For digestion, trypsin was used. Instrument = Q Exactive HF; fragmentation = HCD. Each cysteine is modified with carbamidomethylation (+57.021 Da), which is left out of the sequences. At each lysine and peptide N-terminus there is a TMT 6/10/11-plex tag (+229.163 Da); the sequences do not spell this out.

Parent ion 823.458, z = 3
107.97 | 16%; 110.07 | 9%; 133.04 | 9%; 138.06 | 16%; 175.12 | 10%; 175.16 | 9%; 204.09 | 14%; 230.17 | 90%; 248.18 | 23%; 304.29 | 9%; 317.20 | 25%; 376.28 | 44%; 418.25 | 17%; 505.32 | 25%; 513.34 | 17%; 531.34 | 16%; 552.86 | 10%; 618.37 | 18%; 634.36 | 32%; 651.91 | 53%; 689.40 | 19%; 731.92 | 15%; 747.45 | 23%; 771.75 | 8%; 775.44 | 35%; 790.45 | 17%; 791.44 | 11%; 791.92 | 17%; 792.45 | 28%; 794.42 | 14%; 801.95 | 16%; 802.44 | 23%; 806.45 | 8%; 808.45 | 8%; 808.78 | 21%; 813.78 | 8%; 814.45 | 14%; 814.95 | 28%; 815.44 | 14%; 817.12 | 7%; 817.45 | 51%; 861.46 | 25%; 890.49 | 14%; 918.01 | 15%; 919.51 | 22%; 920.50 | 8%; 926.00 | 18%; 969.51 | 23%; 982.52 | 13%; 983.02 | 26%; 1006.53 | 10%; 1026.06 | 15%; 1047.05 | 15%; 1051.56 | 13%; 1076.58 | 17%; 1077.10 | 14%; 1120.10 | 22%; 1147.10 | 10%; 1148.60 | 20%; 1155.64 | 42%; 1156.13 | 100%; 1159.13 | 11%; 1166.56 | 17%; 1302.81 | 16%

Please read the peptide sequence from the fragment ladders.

The precursor at m/z 823.458, charge 3+, has a neutral mass of 2467.352 Da.

y fragments, read from the C-terminus, starting with one water and one proton (19.018):
y1 376.28: +357.26 = K(+229.16)
y2 505.32: +129.04 = E
y3 634.36: +129.04 = E
y4 747.45: +113.09 = L/I
y ion 1302.81: +555.36 = an unassigned stretch
Between the last y ion and the whole peptide (MH+): 1165.55 = an unassigned stretch

b ladder, starting at 1.007 for a proton, read from the N-terminus:
b1 317.20: +316.19 = S with the terminal +229.16
b2 418.25: +101.05 = T
b3 531.34: +113.09 = L/I
b4 618.37: +87.03 = S
b5 689.40: +71.03 = A
b6 790.45: +101.05 = T
b7 919.51: +129.06 = E
b8 1006.53: +87.02 = S
b9 1166.56: +160.03 = C(+57.02)

These steps get as far as STLSATESC[555.36 Da]LEEK, leaving the gaps open. Any L could be I.

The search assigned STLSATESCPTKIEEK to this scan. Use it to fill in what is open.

PTK[+229.1629] weighs 555.358, for the gap of 555.36.
Total: 2467.345 Da calculated, 2467.352 Da from the precursor.

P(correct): 99%
Peak annotations: immonium C(cam) = 133.04 | whole tag = 230.17 | b1 = 317.20 | y1 = 376.28 | b2 = 418.25 | y2 = 505.32 | b3 = 531.34 | y5(2+) = 552.86 | b4 = 618.37 | y3 = 634.36 | y7(2+) = 651.91 | b5 = 689.40 | y8(2+) = 731.92 | y4 = 747.45 | y9(2+) = 775.44 | b6 = 790.45 | p-18(3+) = 817.45 | b12(2+) = 861.46 | y11(2+) = 890.49 | b13(2+) = 918.01 | b7 = 919.51 | y12(2+) = 926.00 | y13(2+) = 969.51 | b14(2+) = 982.52 | b14(2+) 13C = 983.02 | b8 = 1006.53 | y14(2+) = 1026.06 | b15(2+) = 1047.05 | y15(2+) = 1076.58 | b9 = 1166.56 | y7 = 1302.81